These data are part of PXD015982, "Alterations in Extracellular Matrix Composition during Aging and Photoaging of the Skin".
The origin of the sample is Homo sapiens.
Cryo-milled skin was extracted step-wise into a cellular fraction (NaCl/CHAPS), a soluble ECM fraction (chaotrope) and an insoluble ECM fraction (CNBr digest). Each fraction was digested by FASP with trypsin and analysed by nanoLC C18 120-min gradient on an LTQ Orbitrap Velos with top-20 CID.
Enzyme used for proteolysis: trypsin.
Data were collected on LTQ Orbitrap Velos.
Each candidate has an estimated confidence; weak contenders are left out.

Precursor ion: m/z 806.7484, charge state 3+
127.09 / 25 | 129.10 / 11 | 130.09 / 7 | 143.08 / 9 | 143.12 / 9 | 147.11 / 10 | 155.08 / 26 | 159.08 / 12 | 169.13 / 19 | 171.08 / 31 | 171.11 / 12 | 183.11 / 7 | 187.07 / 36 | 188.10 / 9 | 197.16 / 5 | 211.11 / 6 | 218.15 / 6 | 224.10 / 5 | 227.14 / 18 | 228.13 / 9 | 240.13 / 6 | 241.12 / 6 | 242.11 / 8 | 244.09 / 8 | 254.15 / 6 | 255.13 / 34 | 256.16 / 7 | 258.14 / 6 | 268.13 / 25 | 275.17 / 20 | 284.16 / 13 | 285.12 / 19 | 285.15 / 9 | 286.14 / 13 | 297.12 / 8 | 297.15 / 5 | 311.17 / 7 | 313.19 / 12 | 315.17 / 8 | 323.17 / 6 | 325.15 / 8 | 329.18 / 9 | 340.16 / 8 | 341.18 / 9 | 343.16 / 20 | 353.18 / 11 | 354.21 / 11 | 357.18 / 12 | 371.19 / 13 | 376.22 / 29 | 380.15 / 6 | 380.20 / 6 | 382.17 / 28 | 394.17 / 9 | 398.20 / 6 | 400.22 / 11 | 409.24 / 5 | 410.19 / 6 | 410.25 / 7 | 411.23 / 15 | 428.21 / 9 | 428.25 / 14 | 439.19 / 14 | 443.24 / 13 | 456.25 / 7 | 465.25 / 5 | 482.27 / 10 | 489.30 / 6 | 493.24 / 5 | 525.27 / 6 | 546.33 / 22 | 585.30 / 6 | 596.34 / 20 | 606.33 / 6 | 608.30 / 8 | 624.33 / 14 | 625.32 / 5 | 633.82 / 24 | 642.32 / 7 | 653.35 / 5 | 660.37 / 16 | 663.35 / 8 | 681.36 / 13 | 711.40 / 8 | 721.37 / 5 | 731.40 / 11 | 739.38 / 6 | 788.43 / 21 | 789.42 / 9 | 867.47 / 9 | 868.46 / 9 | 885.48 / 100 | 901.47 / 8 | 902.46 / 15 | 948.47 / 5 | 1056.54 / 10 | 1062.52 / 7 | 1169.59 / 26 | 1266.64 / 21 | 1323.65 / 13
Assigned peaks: 147.11: y1; 218.15: y2; 275.17: y3; 376.22: y4; 489.30: y5; 546.33: y6; 660.37: y7; 731.40: y8; 788.43: y9; 885.48: y10; 443.24: y10++; 1056.54: y12; 1169.59: y13; 585.30: y13++; 1266.64: y14; 633.82: y14++; 1323.65: y15; 187.07: b2; 286.14: b3; 343.16: b4; 129.10: y1-H2O; 130.09: y1-NH3; 867.47: y10-H2O; 868.46: y10-NH3; 268.13: b3-H2O; 325.15: b4-H2O; 608.30: b7-H2O; 159.08: a2; 258.14: a3; 315.17: a4; 127.09: internal GP-CO; 143.08: internal P[Oxidation]G-CO; 143.12: internal GL-CO; 155.08: internal GP; 171.08: internal P[Oxidation]G; 171.11: internal GL; 183.11: internal PP[Oxidation]-CO; 211.11: internal PP[Oxidation]; 227.14: internal LP[Oxidation]; 254.15: internal VGP; 284.16: internal GLP[Oxidation]; 285.12: internal P[Oxidation]GN; 285.15: internal NGL; 329.18: internal GLTG; 340.16: internal NPGA; 341.18: internal GLP[Oxidation]G; 357.18: internal SGP[Oxidation]V; 371.19: internal P[Oxidation]GLS; 382.17: internal PP[Oxidation]GN; 439.19: internal P[Oxidation]GNPG
Suggested sequence: GEVGLP[Oxidation]GLSGP[Oxidation]VGPP[Oxidation]GNPGANGLTGAK
Estimated confidence: fair
Measured neutral mass: 2417.223 Da